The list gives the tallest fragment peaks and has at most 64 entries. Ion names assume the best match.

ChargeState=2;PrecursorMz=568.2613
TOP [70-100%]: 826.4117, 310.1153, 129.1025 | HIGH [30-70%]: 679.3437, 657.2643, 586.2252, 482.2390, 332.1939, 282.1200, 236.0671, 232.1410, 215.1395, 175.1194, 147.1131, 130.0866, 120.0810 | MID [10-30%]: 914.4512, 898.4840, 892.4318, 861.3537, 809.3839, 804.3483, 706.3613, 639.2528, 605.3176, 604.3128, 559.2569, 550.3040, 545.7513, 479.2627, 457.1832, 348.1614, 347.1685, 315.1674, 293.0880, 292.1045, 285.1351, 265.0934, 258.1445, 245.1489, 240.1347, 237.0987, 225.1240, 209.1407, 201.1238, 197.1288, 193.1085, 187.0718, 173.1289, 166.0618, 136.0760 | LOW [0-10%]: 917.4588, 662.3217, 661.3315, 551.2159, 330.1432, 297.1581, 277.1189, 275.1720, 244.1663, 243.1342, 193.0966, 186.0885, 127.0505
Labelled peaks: y1 at 147.1131, y2 at 275.1720, y3 at 332.1939, y4 at 479.2627, y4^2 at 240.1347, y5 at 550.3040, y6 at 679.3437, y7 at 826.4117, y8^2 at 482.2390, b2 at 310.1153, b3 at 457.1832, b4 at 586.2252, b5 at 657.2643, b7 at 861.3537, y1-H2O at 129.1025, y1-NH3 at 130.0866, y2-NH3 at 258.1445, y3-NH3 at 315.1674, y6-H2O at 661.3315, y6-NH3 at 662.3217, y7-NH3 at 809.3839, b2-H2O at 292.1045, b5-H2O at 639.2528, a2 at 282.1200, parent-H2O^2 at 559.2569, internal GQ at 186.0885, internal FE at 277.1189, internal HF at 285.1351, imm(F) at 120.0810
Best candidate: [+57.0215]-DHFEAFGQK
Probability correct: 85%
PTMs: carbamidomethylation on the N-terminus
Formula: C51H70N14O16
Monoisotopic mass: 1134.5094 Da
Mass error: -1.2 ppm

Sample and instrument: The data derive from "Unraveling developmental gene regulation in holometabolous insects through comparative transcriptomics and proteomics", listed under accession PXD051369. Organism of origin: Bombyx mori. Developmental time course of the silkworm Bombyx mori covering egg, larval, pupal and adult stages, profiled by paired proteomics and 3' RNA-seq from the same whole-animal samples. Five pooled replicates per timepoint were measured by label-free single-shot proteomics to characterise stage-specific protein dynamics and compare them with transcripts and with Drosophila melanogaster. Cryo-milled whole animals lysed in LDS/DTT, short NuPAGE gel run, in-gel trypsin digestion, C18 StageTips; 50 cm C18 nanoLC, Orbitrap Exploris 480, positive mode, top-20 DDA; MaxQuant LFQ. Conditions of this sample: material: whole animal; time: pupa, day 3 post-pupation; stage: pupa. The digestion used trypsin. Fragmentation: HCD; instrument: Orbitrap Exploris 480.